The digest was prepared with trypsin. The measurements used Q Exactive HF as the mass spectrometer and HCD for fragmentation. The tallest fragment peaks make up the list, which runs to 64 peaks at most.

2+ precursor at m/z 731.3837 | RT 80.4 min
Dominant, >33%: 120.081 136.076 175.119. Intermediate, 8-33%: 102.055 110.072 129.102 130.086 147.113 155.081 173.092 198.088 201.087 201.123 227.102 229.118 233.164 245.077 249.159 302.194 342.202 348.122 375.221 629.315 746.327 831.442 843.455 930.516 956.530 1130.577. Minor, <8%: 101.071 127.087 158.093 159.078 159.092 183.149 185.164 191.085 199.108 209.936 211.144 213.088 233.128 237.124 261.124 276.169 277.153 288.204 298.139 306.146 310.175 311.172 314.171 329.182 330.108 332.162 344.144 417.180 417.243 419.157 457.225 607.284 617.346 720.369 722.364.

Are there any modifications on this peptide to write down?
No reportable modification.

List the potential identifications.
#1 AETGFLLTPDELR: very high

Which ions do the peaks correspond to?
102.055 = immonium E, 120.081 = immonium F, 158.093 = y1-NH3+, 173.092 = a2+, 175.119 = y1+, 201.087 = b2+, 288.204 = y2+, 306.146 = internal-TGF, 417.243 = y3+, 629.315 = y5+, 722.364 = parent-H2O++, 843.455 = y7+, 956.530 = y8+

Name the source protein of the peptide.
Aminotransferase class I/classII large domain-containing protein (PTTT1_LOCUS17543, A0A8J9X1L4), residues 210 to 222.